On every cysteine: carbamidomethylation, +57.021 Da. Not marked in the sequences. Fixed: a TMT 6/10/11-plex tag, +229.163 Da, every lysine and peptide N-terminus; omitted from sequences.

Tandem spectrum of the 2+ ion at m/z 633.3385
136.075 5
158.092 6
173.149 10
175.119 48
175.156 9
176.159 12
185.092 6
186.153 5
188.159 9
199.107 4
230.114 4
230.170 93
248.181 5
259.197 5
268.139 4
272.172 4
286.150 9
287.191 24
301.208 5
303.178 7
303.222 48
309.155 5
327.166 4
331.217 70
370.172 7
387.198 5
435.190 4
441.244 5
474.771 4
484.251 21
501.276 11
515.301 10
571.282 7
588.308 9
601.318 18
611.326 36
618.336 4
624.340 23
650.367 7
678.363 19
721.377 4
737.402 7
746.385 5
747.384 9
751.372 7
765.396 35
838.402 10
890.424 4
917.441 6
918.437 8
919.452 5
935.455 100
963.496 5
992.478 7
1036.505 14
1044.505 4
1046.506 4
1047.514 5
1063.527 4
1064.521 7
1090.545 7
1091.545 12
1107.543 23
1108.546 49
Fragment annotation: 175.119 = y1 | 303.178 = y2 | 501.276 = y4 | 588.308 = y5 | 751.372 = y6 | 838.402 = y7 | 935.455 = y8 | 331.217 = b1 | 515.301 = b3 | 678.363 = b4 | 765.396 = b5 | 963.496 = b7 | 1091.545 = b8 | 158.092 = y1-NH3 | 286.150 = y2-NH3 | 387.198 = y3-NH3 | 484.251 = y4-NH3 | 571.282 = y5-NH3 | 917.441 = y8-H2O | 918.437 = y8-NH3 | 747.384 = b5-H2O | 303.222 = a1 | 650.367 = a4 | 737.402 = a5 | 185.092 = int PS | 199.107 = int PT | 230.114 = int TQ | 309.155 = int PTQ-H2O | 327.166 = int PTQ | 435.190 = int PSYS | 136.075 = imm Y | 230.170 = cleaved tag
Putative peptide: TPSYSPTQR, 0.99
PTMs: only the fixed ones
Formula: C52[13C]4H89N14[15N]O18
Precursor error: +0.8 ppm
Share of listed intensity explained: 65%
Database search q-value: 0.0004
Neutral mass: 1264.662 Da

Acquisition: Species listed for the study: Homo sapiens and Mus musculus. Sample details: method: TMT isobaric labelling, high pH reversed-phase fractionation, nanoLC-MS/MS DDA; fraction: fraction 7. Protease used: trypsin. Fragmentation was done with HCD.